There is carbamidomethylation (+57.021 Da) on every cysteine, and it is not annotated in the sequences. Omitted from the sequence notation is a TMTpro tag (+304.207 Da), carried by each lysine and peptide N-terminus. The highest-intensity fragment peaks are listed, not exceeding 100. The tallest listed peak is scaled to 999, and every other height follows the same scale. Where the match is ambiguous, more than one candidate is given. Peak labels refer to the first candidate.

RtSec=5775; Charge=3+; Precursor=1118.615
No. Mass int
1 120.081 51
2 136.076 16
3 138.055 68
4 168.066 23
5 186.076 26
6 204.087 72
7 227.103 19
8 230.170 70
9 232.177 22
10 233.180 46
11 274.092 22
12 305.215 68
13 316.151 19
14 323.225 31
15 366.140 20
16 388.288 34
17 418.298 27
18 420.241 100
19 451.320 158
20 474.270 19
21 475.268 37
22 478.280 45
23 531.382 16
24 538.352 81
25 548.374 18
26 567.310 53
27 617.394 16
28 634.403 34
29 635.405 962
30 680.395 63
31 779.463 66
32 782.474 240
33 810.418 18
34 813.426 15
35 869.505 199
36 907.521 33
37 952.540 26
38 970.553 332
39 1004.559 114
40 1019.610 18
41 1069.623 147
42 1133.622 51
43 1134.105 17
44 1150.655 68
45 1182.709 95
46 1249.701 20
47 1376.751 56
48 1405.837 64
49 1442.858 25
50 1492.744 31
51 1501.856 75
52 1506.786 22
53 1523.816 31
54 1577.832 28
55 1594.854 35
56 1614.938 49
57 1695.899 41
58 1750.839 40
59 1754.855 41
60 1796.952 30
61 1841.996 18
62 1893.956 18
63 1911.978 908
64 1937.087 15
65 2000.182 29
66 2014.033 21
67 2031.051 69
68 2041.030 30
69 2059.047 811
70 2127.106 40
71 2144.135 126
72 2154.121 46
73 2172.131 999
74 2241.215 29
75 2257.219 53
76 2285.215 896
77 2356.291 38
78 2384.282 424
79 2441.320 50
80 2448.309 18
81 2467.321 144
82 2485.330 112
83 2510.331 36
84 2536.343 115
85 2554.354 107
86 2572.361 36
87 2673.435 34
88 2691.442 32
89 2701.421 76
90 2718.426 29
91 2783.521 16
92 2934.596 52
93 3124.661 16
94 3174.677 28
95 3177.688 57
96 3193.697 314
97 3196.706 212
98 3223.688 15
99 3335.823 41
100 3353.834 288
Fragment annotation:
2172.131  b(16)
635.405  y(3)
1911.978  b(14)
2285.215  b(17)
2059.047  b(15)
2384.282  b(18)
970.553  y(6)
3353.834  precursor
782.474  y(4)
869.505  y(5)
451.320  y(1)
1069.623  y(7)
2467.321  b(19)-H2O
2144.135  a(16)
2485.330  b(19)
2554.354  b(20)-H2O
420.241  b(1)
1182.709  y(8)
538.352  y(2)
2701.421  b(21)-H2O
2031.051  a(15)
1150.655  b(7)
305.215  tag ion
779.463  b(4)
680.395  b(3)
1376.751  b(9)
2257.219  a(17)
567.310  b(2)
2934.596  y(23)
120.081  immonium F
1133.622  b(7)-NH3
2154.121  b(16)-H2O
1695.899  b(12)
2356.291  a(18)
2572.361  b(20)
1594.854  b(11)
907.521  b(5)
1523.816  b(10)
2041.030  b(15)-H2O
1796.952  b(13)
1577.832  b(11)-NH3
952.540  y(6)-H2O
1442.858  y(10)
1506.786  b(10)-NH3
227.103  internal-PE
1893.956  b(14)-H2O
1134.105  b(17)-H2O^2
617.394  y(3)-H2O
Sequence: DFIVQSRPEFATTDFILVTSFPSK, probability 99%
PTMs: only the fixed ones
Molecular formula: C144[13C]14H243N31[15N]4O44
Monoisotopic mass: 3352.8204 Da
Explained intensity: 78%
Bonds covered: 21 of 23
Source protein: UBX domain-containing protein 2B (Ubxn2b, P0C627)
Location: 284-307
Species: Rattus norvegicus
Observed mass: 3352.823 Da

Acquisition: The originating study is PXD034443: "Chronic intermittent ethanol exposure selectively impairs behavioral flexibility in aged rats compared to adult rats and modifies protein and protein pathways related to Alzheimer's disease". Organism of origin: Rattus norvegicus. Sample details: material: hippocampus; time: aged (70 weeks old at start); tmt mix: ethanol gavage and water gavage rats; fraction: 12. The digesting enzyme was trypsin. Instrument | Q Exactive HF.